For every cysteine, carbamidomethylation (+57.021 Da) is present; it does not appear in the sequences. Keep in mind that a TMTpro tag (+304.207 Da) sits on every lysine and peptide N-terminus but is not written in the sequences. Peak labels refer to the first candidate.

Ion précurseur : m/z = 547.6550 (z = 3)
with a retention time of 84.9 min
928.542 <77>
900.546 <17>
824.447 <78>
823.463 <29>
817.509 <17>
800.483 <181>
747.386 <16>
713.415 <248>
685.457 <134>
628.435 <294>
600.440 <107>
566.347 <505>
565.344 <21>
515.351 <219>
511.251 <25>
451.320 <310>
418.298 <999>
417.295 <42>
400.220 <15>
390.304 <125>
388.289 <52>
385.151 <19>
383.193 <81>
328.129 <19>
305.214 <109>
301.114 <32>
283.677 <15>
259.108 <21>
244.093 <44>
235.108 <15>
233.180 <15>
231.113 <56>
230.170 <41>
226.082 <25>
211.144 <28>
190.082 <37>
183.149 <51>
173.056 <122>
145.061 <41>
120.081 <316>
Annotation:
451.320 → y1 +K
566.347 → y2 +D
283.677 → y2^2
713.415 → y3 +F
418.298 → b1 +L
515.351 → b2 +P
628.435 → b3 +I
685.457 → b4 +G
800.483 → b5 +D
928.542 → b6 +Q
823.463 → y4-H2O
824.447 → y4-NH3
390.304 → a1
600.440 → a3
900.546 → a6
145.061 → int. GD-CO
173.056 → int. GD
183.149 → int. PI-CO
211.144 → int. PI
244.093 → int. DQ
301.114 → int. GDQ
383.193 → int. PIGD
511.251 → int. PIGDQ
120.081 → imm. F
305.214 → intact tag
Best candidate: LPIGDQFDK
Reliability: 0.99
Next best: -
Monoisotopic mass: 1639.9431 Da; Precursor error: +0.1 ppm; Bonds covered: 8 of 8

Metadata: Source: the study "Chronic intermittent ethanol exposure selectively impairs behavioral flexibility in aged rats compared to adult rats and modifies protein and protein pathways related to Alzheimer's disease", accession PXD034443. Sample from Rattus norvegicus. Sample conditions: material: hippocampus; time: young adult (8 weeks old at start); tmt mix: ethanol gavage and water gavage rats; fraction: 7. Proteolysis: trypsin. These spectra were measured on Q Exactive HF.